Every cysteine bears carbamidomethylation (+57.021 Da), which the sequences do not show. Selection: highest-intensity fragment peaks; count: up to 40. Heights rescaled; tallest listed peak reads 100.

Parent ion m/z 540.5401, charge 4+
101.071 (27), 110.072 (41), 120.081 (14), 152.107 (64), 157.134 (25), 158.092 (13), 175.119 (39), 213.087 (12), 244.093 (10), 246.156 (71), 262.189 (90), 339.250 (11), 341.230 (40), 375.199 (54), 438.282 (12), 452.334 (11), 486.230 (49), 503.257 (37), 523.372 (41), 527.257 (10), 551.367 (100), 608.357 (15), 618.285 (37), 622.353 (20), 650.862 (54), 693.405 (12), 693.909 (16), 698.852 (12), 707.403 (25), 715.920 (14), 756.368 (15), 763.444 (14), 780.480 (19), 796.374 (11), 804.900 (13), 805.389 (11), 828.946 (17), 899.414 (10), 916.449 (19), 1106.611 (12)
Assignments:
* 101.071 = imm(Q)
* 110.072 = imm(H)
* 120.081 = imm(F)
* 157.134 = a2
* 158.092 = y1-NH3
* 175.119 = y1
* 213.087 = int(PD)
* 244.093 = int(QD)
* 246.156 = y2
* 341.230 = b3
* 375.199 = y3
* 438.282 = b4
* 486.230 = y4-NH3
* 503.257 = y4
* 523.372 = a5
* 527.257 = y9(2+)
* 551.367 = b5
* 618.285 = y5
* 622.353 = b10(2+)
* 650.862 = b11(2+)
* 698.852 = y11(2+)
* 707.403 = b12(2+)
* 756.368 = y12(2+)
* 763.444 = b7
* 796.374 = y13-NH3(2+)
* 828.946 = b14(2+)
* 899.414 = y8-NH3
* 916.449 = y8
Match: ALRPLPDK[Crotonyl]FHGLQDQEAR (prob. 99%)
PTMs: crotonylation on K8; Elemental formula: C96H151N29O28; Explained intensity: 74%; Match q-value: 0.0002; Precursor neutral mass: 2158.131 Da

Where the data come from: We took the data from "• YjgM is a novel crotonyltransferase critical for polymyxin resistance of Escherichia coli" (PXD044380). The sample was taken from Escherichia coli. Sample details: material: whole-cell protein; genotype: wild type; extract: crotonyl-lysine peptide enrichment. Protease: trypsin. MS instrument: Q Exactive | fragmentation: HCD.